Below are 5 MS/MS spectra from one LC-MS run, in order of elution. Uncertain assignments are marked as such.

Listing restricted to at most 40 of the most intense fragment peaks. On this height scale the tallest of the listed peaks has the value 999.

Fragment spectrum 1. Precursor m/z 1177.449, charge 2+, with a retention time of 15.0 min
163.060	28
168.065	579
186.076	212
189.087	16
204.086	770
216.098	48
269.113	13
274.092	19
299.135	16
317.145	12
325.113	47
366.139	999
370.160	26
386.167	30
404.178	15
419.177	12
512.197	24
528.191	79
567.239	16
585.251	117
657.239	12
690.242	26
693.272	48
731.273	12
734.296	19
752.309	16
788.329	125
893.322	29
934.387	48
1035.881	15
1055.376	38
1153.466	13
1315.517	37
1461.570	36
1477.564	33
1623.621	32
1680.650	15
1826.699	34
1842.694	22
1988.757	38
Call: AEQGSEEEGEGEEEEEEGGESK (tentative, 55%)
Fragment assignments:
ion	m/z
b(4)	386.17
b(7)	731.27
y(14)-NH3	1477.56
y(15)	1623.62

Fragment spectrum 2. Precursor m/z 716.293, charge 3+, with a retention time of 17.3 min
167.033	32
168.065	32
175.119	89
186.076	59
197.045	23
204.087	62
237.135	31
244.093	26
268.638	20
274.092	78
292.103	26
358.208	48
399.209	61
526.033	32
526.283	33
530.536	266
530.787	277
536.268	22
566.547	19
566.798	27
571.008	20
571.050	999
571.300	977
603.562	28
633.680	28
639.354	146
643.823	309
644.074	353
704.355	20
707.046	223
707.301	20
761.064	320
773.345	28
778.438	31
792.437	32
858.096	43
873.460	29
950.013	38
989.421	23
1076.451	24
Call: NEENTEPGAESSENADDPNK (good, 90%)
Fragment assignments:
ion	m/z
b(2)	244.09
y(3)	358.21
y(14)-NH3^2	707.30
y(7)	773.35
y(9)	989.42
y(10)	1076.45

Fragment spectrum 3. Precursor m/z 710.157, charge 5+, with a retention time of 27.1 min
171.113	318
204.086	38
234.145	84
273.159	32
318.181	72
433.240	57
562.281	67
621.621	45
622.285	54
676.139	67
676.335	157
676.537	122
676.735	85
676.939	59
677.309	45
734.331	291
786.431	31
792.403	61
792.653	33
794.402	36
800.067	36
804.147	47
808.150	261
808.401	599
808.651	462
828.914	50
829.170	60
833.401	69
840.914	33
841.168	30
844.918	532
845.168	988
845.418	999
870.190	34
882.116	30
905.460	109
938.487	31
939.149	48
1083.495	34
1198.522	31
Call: AVFPSIVGRPRHQGVM[Oxidation]VGMGQKDSYVGDEAQSK (tentative, 60%); AVFPSIVGRPRHQGVMVGM[Oxidation]GQKDSYVGDEAQSK (speculative, 30%)
Fragment assignments (first sequence):
ion	m/z
b(2)	171.11
y(2)	234.15
b(3)	318.18
y(4)	433.24
y(5)	562.28
y(31)^5	676.14
y(31)^5 iso1	676.34
y(31)^5 iso2	676.54
y(31)^5 iso3	676.74
y(6)	677.31
y(7)	734.33
y(8)	833.40
b(25)^3	905.46
b(26)^3	938.49
y(10)	1083.50
y(11)	1198.52

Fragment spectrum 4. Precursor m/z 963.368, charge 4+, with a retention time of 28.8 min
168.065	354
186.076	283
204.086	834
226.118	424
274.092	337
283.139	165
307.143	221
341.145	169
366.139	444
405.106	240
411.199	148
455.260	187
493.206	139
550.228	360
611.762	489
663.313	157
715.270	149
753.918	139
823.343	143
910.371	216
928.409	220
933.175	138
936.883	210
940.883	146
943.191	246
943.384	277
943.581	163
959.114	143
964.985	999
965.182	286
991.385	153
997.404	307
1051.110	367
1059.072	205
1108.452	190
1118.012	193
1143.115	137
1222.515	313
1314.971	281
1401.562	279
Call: DC[Carbamidomethyl]DGGYRPSPLGDSC[Carbamidomethyl]EDVDEC[Carbamidomethyl]EDPQSSC[Carbamidomethyl]LGGEC[Carbamidomethyl]K (tentative, 60%)
Fragment assignments:
ion	m/z
y(2)	307.14
int(DPQ)	341.15
int(C[Carbamidomethyl]ED)	405.11
y(4)	493.21
y(5)	550.23
y(11)^2	611.76
y(6)	663.31
y(7)	823.34
y(8)	910.37
parent-NH3^4	959.11
y(9)	997.40
y(11)	1222.52
b(23)^2	1314.97

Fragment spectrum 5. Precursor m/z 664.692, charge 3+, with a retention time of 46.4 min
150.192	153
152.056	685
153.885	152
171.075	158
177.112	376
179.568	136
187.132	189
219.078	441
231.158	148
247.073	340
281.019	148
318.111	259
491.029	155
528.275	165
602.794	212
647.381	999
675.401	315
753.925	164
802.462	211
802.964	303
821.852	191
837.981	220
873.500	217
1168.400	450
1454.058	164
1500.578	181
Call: DMAAVQRTLM[Oxidation]ALGSLAVTK (good, 90%)
Fragment assignments:
ion	m/z
a(2)	219.08
b(2)	247.07
b(3)	318.11
b(11)^2	602.79
y(7)	675.40
y(15)^2	802.46
y(15)^2 iso1	802.96
y(16)^2	837.98
y(17)^2	873.50

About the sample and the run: Digestion protease: trypsin. These are HCD spectra.